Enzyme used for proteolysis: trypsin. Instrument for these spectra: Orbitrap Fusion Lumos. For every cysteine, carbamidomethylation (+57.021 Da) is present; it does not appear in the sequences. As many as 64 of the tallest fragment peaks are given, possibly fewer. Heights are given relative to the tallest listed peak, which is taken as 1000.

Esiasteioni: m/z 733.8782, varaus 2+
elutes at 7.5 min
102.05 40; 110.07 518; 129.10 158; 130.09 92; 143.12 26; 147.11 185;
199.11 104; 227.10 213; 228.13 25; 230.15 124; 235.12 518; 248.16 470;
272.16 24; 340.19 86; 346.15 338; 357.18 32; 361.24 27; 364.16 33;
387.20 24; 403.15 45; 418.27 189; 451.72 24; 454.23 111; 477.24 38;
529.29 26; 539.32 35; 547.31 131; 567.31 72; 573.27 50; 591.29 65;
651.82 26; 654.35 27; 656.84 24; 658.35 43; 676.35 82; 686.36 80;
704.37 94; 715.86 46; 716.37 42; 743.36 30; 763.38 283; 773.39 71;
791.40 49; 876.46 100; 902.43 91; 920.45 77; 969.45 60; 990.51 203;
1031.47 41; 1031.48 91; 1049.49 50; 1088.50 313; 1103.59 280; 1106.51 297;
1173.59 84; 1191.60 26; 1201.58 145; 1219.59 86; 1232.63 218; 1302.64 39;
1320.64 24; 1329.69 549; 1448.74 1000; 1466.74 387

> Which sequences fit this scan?
HPELNISEEGITK
Est. probability: 99%

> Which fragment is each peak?
1329.69: y12; 235.12: b2; 110.07: imm H; 248.16: y2; 1466.74: precursor; 346.15: b3-H2O; 1088.50: b10-H2O; 1106.51: b10; 763.38: y7; 1103.59: y10; 1232.63: y11; 227.10: internal PE; 990.51: y9; 418.27: y4; 147.11: y1; 129.10: y1-H2O; 1201.58: b11-H2O; 547.31: y5; 230.15: y2-H2O; 454.23: internal PELN; 199.11: internal PE-CO; 876.46: y8; 704.37: b6; 130.09: y1-NH3; 1031.48: b9-H2O; 902.43: b8-H2O; 1219.59: b11; 340.19: internal PEL; 676.35: y6; 686.36: b6-H2O; 920.45: b8; 567.31: internal PELNI; 773.39: b7-H2O; 591.29: b5; 1049.49: b9; 791.40: b7; 403.15: internal SEEG; 102.05: imm E; 1302.64: b12-H2O; 477.24: b4; 364.16: b3; 357.18: internal ELN; 654.35: internal PELNIS; 361.24: y3; 651.82: b12-H2O 2+; 1191.60: a11; 529.29: y5-H2O; 228.13: internal LN; 1320.64: b12; 656.84: y12-NH3 2+; 387.20: b7-H2O 2+; 272.16: internal GIT; 451.72: b8-H2O 2+

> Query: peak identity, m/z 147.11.
m/z 147.11 is y1: the last residue (K), charge 1+.